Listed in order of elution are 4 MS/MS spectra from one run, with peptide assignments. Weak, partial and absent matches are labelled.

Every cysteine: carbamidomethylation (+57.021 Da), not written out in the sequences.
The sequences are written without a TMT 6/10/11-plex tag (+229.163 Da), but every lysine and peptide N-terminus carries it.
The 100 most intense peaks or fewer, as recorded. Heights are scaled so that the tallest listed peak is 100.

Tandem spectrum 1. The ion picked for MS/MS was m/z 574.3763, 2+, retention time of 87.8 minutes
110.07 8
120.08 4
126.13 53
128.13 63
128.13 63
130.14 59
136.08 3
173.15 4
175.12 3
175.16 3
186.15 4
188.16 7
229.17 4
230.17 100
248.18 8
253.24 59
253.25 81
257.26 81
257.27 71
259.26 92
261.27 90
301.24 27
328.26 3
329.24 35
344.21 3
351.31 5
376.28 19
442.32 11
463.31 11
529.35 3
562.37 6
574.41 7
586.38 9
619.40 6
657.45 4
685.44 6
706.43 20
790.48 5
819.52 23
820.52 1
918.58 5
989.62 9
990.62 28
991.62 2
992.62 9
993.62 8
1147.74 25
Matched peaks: 376.28 -> y1 +K, 463.31 -> y2 +S, 562.37 -> y3 +V, 619.40 -> y4 +G, 706.43 -> y5 +S, 819.52 -> y6 +I, 329.24 -> b1 +V, 442.32 -> b2 +I, 529.35 -> b3 +S, 586.38 -> b4 +G, 685.44 -> b5 +V, 301.24 -> a1, 657.45 -> a5, 1147.74 -> precursor, 230.17 -> tag ion, 126.13 -> reporter, 128.13 -> reporter, 128.13 -> reporter, 130.14 -> reporter, 820.52 -> y6 isotope
Best hit: VISGVSK (0.95)
Molecular formula: C46[13C]8H96N10[15N]2O14
Monoisotopic mass: 1146.7378 Da
Observed mass: 1146.738 Da
Stretches of unproven order: none

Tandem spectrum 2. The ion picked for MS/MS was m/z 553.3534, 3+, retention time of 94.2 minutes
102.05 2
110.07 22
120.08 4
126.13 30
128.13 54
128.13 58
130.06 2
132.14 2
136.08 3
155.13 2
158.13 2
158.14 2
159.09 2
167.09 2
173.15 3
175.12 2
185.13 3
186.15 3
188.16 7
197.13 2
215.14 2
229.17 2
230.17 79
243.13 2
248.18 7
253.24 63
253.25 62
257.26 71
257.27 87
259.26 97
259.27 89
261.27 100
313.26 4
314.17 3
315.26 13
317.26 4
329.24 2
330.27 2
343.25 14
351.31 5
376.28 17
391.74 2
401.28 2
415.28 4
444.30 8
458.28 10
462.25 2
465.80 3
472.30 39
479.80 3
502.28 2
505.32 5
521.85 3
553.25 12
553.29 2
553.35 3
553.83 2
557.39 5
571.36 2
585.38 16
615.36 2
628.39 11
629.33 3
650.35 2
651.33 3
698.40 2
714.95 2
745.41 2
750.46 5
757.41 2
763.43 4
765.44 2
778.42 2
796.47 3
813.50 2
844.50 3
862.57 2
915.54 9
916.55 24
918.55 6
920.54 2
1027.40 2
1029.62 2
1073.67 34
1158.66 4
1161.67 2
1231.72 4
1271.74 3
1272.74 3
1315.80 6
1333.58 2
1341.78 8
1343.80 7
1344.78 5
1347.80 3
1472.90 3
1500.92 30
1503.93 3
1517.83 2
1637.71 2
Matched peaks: 376.28 -> y1 +K, 505.32 -> y2 +E, 862.57 -> y3 +K, 1073.67 -> y5 +PN, 1315.80 -> y7 +EI, 343.25 -> b1 +I, 472.30 -> b2 +E, 585.38 -> b3 +I, 796.47 -> b5 +PN, 315.26 -> a1, 444.30 -> a2, 557.39 -> a3, 553.35 -> precursor+++, 102.05 -> immonium E, 230.17 -> tag ion, 126.13 -> reporter, 128.13 -> reporter, 128.13 -> reporter
Best hit: IEIPNKEK (0.85); something else (0.15)
Molecular formula: C67[13C]12H135N14[15N]3O20
Monoisotopic mass: 1657.0383 Da
Observed mass: 1657.038 Da
Stretches of unproven order: P4-N5

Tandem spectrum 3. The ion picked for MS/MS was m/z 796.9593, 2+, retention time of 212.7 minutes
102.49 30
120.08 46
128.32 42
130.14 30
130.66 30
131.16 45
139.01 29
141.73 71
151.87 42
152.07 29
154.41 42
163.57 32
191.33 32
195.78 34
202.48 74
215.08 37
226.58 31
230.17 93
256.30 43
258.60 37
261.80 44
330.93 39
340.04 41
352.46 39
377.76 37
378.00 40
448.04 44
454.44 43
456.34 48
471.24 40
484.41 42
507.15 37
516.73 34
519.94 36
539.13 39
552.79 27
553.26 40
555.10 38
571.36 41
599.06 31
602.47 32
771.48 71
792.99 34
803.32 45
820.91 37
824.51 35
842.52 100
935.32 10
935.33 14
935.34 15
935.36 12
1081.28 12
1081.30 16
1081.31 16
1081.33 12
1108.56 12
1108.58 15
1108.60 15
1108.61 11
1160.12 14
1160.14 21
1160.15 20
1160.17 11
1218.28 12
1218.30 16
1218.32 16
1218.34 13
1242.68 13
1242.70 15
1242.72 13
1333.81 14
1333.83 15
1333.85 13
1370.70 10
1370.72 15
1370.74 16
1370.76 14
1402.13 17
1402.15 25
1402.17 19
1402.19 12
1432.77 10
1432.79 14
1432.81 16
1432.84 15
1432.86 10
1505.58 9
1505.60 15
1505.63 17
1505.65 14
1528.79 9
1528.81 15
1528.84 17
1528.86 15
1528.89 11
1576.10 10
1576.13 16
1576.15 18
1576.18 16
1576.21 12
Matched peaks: nothing assigned
Best hit: no confident match
Observed mass: 1591.904 Da

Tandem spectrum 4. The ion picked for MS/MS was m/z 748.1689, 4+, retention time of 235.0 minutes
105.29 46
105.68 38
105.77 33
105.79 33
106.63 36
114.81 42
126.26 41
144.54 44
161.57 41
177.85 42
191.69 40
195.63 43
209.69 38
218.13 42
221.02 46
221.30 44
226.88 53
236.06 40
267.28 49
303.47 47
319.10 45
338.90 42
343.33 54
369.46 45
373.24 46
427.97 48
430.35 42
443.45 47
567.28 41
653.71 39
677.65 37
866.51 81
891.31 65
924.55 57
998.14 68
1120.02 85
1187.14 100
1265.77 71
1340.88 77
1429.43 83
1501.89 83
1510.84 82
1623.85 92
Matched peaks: nothing assigned
Best hit: unknown
Observed mass: 2988.646 Da

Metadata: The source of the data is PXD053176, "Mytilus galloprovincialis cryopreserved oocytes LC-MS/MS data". The biological material was derived from Mytilus galloprovincialis. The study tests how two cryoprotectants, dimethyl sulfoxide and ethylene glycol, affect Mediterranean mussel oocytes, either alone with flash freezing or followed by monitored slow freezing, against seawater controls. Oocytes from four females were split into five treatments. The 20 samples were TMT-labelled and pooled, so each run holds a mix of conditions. Sample conditions: material: oocytes; multiplexed conditions: seawater control, DMSO 1.5 M, ethylene glycol 1.5 M, each cryoprotectant with flash freezing or monitored slow freezing; fraction: 6. Protein cleavage by trypsin. MS/MS acquired on LTQ Orbitrap Elite.